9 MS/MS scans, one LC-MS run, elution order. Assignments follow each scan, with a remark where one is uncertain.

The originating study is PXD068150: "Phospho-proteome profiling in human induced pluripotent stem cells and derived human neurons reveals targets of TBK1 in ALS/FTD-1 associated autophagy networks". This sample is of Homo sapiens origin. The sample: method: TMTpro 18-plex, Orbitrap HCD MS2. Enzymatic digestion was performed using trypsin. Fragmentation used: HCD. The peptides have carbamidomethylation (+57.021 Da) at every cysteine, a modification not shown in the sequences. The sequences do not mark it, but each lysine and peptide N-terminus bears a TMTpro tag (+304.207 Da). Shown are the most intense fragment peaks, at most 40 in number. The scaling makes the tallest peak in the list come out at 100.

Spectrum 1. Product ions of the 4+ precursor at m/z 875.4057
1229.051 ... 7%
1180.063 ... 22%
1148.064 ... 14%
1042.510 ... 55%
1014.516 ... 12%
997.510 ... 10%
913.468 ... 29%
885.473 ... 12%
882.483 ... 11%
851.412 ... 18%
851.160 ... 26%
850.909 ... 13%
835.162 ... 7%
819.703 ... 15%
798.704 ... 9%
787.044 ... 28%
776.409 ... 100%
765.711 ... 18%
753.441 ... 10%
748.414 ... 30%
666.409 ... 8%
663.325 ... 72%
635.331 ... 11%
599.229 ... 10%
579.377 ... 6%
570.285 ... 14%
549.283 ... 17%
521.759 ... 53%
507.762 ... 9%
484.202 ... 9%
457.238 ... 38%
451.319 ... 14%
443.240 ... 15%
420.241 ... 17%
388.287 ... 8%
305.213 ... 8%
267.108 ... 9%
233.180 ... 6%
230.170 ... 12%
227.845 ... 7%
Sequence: DENLHEPPSSDDM[+15.9949]KS[+79.9663]DDESSQK (very low); else DENLHEPPSS[+79.9663]DDM[+15.9949]KSDDESSQK (very low); else DENLHEPPS[+79.9663]SDDM[+15.9949]KSDDESSQK (very low)
Too few site-determining ions to place the modification firmly.
Protein match: Transcription factor 12 (TCF12, Q99081) | Species: Homo sapiens | Observed mass: 3497.594 Da
Labelled peaks for the leading candidate:
int(HE) 267.11
whole tag 305.21
b1 420.24
y1 451.32
b5++ 457.24
int(PPSSD) 484.20
b6++ 521.76
b2 549.28
b7++ 570.29
y2 579.38
int(PPSSDD) 599.23
a3 635.33
b3 663.33
y3 666.41
a4 748.41
y4 753.44
b4 776.41
y16+++ 819.70
prec-H3PO4++++ 850.91
prec-H3PO4++++ 13C 851.16
prec-H3PO4++++ 13C2 851.41
y5 882.48
a5 885.47
b5 913.47
y6 997.51
a6 1014.52
b6 1042.51
y16-H3PO4++ 1180.06
y16++ 1229.05

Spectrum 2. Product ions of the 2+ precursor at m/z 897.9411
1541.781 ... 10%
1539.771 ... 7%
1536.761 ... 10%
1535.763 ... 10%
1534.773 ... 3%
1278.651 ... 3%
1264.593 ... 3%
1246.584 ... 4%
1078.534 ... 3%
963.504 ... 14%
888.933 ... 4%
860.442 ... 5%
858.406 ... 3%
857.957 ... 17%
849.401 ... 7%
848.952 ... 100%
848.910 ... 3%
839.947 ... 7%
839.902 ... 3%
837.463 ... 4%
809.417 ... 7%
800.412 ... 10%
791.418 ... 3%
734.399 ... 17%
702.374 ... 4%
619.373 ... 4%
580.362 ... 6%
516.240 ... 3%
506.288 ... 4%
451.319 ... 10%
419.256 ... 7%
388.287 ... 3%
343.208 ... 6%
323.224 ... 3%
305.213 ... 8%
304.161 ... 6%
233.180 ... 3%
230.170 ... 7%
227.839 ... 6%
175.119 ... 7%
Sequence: NSLDGS[+79.9663]QEEK (high)
Calculated monoisotopic mass: 1793.8694 Da | Cleavages seen: 8 of 9 | Protein match: Chromodomain-helicase-DNA-binding protein 7 (CHD7, Q9P2D1) | Species: Homo sapiens | Observed mass: 1793.868 Da | Residues the ladder does not order: Q7-E8
Labelled peaks:
whole tag 305.21
b1 419.26
y1 451.32
b2 506.29
y2 580.36
b3 619.37
b4 734.40
b5 791.42
y4 837.46
prec-H3PO4++ 848.95
b6-H3PO4 860.44
prec-H2O++ 888.93
y6-H3PO4 963.50
y7-H3PO4 1078.53
b9-H3PO4 1246.58
y9-H3PO4 1278.65

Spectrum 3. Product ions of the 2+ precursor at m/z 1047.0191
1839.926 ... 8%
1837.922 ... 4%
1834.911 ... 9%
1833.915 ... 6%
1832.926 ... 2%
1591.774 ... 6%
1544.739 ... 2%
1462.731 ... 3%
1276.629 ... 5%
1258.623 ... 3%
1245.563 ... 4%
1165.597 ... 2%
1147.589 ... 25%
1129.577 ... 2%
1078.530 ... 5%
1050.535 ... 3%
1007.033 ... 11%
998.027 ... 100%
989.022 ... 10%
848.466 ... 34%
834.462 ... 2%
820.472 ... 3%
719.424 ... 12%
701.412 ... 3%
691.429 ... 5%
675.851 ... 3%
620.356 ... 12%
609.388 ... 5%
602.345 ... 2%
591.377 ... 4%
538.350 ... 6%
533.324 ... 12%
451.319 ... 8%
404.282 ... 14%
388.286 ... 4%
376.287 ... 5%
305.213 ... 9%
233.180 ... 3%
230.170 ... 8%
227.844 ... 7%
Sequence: VESVEPS[+79.9663]ENEASK (high)
Calculated monoisotopic mass: 2092.0222 Da | Cleavages seen: 8 of 12 | Protein match: Pinin (PNN, Q9H307) | Species: Homo sapiens | Observed mass: 2092.024 Da | Residues the ladder does not order: P6-E10
Labelled peaks:
whole tag 305.21
a1 376.29
b1 404.28
y1 451.32
b2 533.32
y2 538.35
y3-H2O 591.38
b3-H2O 602.35
y3 609.39
b3 620.36
a4 691.43
b4-H2O 701.41
b4 719.42
a5 820.47
y5-H2O 834.46
b5 848.47
prec-H3PO4++ 998.03
y7-H3PO4 1050.54
y8-H3PO4 1147.59
y8 1245.56
y9-H3PO4 1276.63
y11-H3PO4 1462.73
b12-H3PO4 1544.74
y12-H3PO4 1591.77

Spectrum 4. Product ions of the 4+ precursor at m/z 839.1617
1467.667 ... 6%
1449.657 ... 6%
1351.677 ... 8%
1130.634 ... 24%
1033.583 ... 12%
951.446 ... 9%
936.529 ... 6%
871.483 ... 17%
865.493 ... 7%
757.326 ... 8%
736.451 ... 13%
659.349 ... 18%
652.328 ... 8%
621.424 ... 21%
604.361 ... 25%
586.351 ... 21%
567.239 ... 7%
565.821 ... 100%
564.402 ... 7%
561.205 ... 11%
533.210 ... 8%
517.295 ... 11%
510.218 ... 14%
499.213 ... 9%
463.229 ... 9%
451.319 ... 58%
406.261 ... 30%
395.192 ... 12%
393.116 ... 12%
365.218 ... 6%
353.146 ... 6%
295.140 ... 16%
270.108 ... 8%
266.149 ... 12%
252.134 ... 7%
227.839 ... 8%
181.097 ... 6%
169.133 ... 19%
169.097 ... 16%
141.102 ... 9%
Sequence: TPTPST[+79.9663]PGDTQPNT[+79.9663]PAPVPPAEDGIK (low); else TPTPS[+79.9663]TPGDTQPNT[+79.9663]PAPVPPAEDGIK (very low); else TPTPST[+79.9663]PGDT[+79.9663]QPNTPAPVPPAEDGIK (very low); else TPTPS[+79.9663]TPGDT[+79.9663]QPNTPAPVPPAEDGIK (very low)
Too few site-determining ions to place the modification firmly.
Protein match: Chromodomain-helicase-DNA-binding protein 4 (CHD4, Q14839) | Species: Homo sapiens | Observed mass: 3352.618 Da
Labelled peaks for the leading candidate:
int(PA-CO) 141.10
int(PA) 169.10
int(PAP) 266.15
int(PGD) 270.11
int(PAPV) 365.22
int(PNT[+79.9663]) 393.12
int(PPAE) 395.19
b1 406.26
y1 451.32
int(PGDTQ) 499.21
int(PPAED) 510.22
y7++ 517.30
int(PNT[+79.9663]PA) 561.21
y2 564.40
y8++ 565.82
int(PPAEDG) 567.24
b3-H2O 586.35
b3 604.36
y3 621.42
y4 736.45
y5 865.49
b6-H3PO4 871.48
y6 936.53
b6-H2O 951.45
y7 1033.58
y8 1130.63
b11-H2O 1449.66
b11 1467.67

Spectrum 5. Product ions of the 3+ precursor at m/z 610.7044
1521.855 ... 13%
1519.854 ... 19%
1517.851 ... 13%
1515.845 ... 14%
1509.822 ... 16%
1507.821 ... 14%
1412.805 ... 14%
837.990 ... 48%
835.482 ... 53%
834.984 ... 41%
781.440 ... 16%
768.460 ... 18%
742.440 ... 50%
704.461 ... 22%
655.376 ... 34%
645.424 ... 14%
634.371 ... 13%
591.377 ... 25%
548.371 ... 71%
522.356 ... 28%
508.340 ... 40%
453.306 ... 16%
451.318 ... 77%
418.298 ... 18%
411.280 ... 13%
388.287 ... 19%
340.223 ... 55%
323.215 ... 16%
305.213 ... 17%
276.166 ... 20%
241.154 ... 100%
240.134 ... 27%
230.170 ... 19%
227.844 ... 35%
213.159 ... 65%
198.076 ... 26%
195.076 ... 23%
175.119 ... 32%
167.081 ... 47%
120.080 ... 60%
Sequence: IESFVETLKR (fairly high)
Calculated monoisotopic mass: 1829.0908 Da | Cleavages seen: 5 of 9 | Protein match: Translation initiation factor eIF2B subunit beta (EIF2B2, P49770) | Species: Homo sapiens | Observed mass: 1829.091 Da | Residues the ladder does not order: E2-S3, V5-E6, T7-K9
Labelled peaks:
imm. F 120.08
y1 175.12
whole tag 305.21
y4++ 411.28
b1 418.30
b3 634.37
b4 781.44
y9 1412.81

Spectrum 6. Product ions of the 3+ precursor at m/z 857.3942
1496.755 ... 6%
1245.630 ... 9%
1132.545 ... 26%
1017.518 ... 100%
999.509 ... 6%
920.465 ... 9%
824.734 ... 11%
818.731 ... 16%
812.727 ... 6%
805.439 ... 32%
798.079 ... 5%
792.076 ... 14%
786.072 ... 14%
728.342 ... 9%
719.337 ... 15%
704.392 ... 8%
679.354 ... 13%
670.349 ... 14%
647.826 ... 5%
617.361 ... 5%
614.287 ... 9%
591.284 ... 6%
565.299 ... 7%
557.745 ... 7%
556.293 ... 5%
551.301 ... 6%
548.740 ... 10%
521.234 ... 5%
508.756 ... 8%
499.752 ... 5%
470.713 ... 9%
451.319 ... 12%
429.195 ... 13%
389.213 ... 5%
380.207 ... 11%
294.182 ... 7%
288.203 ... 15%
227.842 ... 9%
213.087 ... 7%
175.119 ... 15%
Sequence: RGS[+79.9663]GDT[+79.9663]SSLIDPDTSLSELR (medium); else RGS[+79.9663]GDTSS[+79.9663]LIDPDTSLSELR (very low); else RGS[+79.9663]GDTS[+79.9663]SLIDPDTSLSELR (very low)
Too few site-determining ions to place the modification firmly.
Protein match: Leucine-rich repeat flightless-interacting protein 2 (LRRFIP2, Q9Y608) | Species: Homo sapiens | Observed mass: 2569.161 Da
Labelled peaks for the leading candidate:
y1 175.12
int(DP) 213.09
y2 288.20
b3-H3PO4++ 294.18
b5-H3PO4++ 380.21
b5++ 429.20
b6-H3PO4++ 470.71
b8-H3PO4++ 557.75
b9-H3PO4++ 614.29
y5 617.36
y6 704.39
b11-H3PO4++ 728.34
y7 805.44
prec-H3PO4+++ 824.73
y8 920.47
y9-H2O 999.51
y9 1017.52
y10 1132.55
y11 1245.63

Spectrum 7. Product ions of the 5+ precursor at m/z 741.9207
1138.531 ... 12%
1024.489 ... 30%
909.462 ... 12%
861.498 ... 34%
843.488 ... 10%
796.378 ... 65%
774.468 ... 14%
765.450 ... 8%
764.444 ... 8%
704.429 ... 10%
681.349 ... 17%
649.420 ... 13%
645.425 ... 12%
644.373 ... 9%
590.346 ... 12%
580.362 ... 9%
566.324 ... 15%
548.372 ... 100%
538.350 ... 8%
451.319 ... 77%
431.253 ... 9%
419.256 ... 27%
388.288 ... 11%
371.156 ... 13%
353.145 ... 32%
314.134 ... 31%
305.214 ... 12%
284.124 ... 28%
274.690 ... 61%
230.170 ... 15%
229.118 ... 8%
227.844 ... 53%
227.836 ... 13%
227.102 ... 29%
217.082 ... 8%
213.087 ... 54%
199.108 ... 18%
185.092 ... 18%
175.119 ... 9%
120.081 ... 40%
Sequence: NFDDLDNFSDENM[+15.9949]EDCPEGS[+79.9663]IPDTPK (low); else NFDDLDNFS[+79.9663]DENM[+15.9949]EDCPEGSIPDTPK (low)
Too few site-determining ions to place the modification firmly.
Protein match: Sal-like protein 1 (SALL1, Q9NSC2) | Species: Homo sapiens | Observed mass: 3704.567 Da
Labelled peaks for the leading candidate:
imm. F 120.08
int(PD-CO) 185.09
int(TP) 199.11
int(PD) 213.09
int(DT) 217.08
int(PE) 227.10
int(DL) 229.12
y2++ 274.69
int(PEG) 284.12
whole tag 305.21
int(PDT) 314.13
b1 419.26
y5++ 431.25
y1 451.32
y2 548.37
b2 566.32
y3 649.42
b3 681.35
y4 764.44
b4 796.38
y5-H2O 843.49
y5 861.50
b5 909.46
b6 1024.49
b7 1138.53

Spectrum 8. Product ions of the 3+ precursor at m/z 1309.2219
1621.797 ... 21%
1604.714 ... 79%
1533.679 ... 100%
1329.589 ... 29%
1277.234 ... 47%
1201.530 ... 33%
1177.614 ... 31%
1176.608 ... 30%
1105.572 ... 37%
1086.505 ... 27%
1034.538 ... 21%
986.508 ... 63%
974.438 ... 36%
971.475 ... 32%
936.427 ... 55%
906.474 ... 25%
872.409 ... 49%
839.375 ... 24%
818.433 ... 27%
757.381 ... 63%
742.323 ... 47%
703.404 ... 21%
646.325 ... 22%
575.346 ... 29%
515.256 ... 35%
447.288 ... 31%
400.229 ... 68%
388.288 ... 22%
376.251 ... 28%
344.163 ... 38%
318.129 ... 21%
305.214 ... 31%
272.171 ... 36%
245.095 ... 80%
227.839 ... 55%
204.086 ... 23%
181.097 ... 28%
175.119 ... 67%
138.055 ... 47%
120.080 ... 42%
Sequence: VREDDEDS[+79.9663]DDDGSDEEIDESLAAQFLNSGNVR (very low); else VREDDEDSDDDGSDEEIDES[+79.9663]LAAQFLNSGNVR (very low); else VREDDEDSDDDGS[+79.9663]DEEIDESLAAQFLNSGNVR (very low)
Too few site-determining ions to place the modification firmly.
Observed mass: 3924.644 Da
Labelled peaks for the leading candidate:
imm. F 120.08
y1 175.12
whole tag 305.21
y5-NH3 515.26
y6 646.33
y8 906.47
y9 1034.54
y10 1105.57
y11 1176.61
y11 13C 1177.61

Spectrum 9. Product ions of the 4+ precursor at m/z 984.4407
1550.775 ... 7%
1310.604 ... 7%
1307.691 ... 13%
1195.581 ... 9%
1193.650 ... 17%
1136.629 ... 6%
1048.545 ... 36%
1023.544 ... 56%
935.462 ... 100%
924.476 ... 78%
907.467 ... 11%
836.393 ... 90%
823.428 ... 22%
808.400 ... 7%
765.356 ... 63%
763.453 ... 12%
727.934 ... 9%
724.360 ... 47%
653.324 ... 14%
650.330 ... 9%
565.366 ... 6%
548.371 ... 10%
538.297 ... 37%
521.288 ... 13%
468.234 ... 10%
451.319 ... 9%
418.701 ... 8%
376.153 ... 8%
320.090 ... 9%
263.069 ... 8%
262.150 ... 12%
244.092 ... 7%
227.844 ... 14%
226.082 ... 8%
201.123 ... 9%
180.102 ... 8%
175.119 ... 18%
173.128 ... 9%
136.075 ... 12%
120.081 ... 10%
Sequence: TDEDAVLM[+15.9949]DGM[+15.9949]TES[+79.9663]DTASVNENGLVTVADYISR (very low); else TDEDAVLM[+15.9949]DGM[+15.9949]TESDTAS[+79.9663]VNENGLVTVADYISR (very low); else TDEDAVLM[+15.9949]DGM[+15.9949]T[+79.9663]ESDTASVNENGLVTVADYISR (very low); else TDEDAVLM[+15.9949]DGM[+15.9949]TESDT[+79.9663]ASVNENGLVTVADYISR (very low)
Too few site-determining ions to place the modification firmly.
Protein match: RNA-binding protein FXR1 (FXR1, P51114) | Species: Homo sapiens | Observed mass: 3933.734 Da
Labelled peaks for the leading candidate:
imm. Y 136.08
int(VT-CO) 173.13
y1 175.12
int(VT) 201.12
int(NE-H2O) 226.08
int(NE) 244.09
y2 262.15
int(M[+15.9949]D) 263.07
int(M[+15.9949]DG) 320.09
int(LM[+15.9949]D) 376.15
b2 521.29
y4 538.30
b3 650.33
y5 653.32
y6 724.36
b4 765.36
a5 808.40
y7 823.43
b5 836.39
a6 907.47
y8 924.48
b6 935.46
y9 1023.54
b7 1048.55
y10 1136.63
y11 1193.65
b8 1195.58
y12 1307.69
b9 1310.60
y14 1550.78